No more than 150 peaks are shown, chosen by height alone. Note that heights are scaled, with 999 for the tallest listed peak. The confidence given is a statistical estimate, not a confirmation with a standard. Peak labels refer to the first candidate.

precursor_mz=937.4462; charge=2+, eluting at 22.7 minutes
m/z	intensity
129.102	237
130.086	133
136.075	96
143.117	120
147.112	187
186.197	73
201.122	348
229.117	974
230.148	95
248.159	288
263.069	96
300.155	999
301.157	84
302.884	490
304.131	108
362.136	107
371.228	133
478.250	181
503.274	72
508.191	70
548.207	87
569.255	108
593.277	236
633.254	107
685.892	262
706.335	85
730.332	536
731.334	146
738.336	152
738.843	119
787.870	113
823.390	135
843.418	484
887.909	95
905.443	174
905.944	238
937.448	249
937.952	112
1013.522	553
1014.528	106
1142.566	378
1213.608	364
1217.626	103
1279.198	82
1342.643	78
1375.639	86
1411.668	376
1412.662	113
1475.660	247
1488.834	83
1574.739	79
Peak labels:
y(1) +K: 147.112
y(2) +T: 248.159
y(4) +TE: 478.250
y(5) +D: 593.277
y(6) +H: 730.332
y(7) +I: 843.418
y(9) +GI: 1013.522
y(10) +E: 1142.566
y(11) +A: 1213.608
y(13) +N(+0.98)M(+15.99): 1475.660
y(13)^2: 738.336
y(14) +V: 1574.739
y(14)^2: 787.870
y(15)^2 +A: 823.390
y(16)^2 +E: 887.909
b(2) +VE: 229.117
b(3) +A: 300.155
y(1)-H2O: 129.102
y(1)-NH3: 130.086
y(2)-H2O: 230.148
y(13)-CH4SO: 1411.668
y(13)-CH4SO^2: 706.335
a(2): 201.122
precursor-CH4SO^2: 905.443
precursor^2: 937.448
int N(+0.98)M(+15.99): 263.069
int VN(+0.98)M(+15.99): 362.136
b(3) 13C: 301.157
y(6) 13C: 731.334
y(13)^2 13C: 738.843
precursor-CH4SO^2 13C: 905.944
precursor^2 13C: 937.952
y(9) 13C: 1014.528
y(13)-CH4SO 13C: 1412.662
What it could be:
* VEAVN(+0.98)M(+15.99)AEGIIHDTETK (prob. 99%)
Modified residues: deamidation on N5 and oxidation on M6
Theoretical neutral mass: 1872.8775 Da
Share of listed intensity explained: 80%
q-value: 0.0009
Order taken from the database: N5-M6, G9-I10, T14-E15

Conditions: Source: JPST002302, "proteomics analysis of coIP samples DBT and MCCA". The sample under study is from Mus musculus. Conditions of this sample: genotype: wild type; treatment: anti-MCCA antibody pull-down. Protease: trypsin. Data were collected with HCD fragmentation on Q Exactive.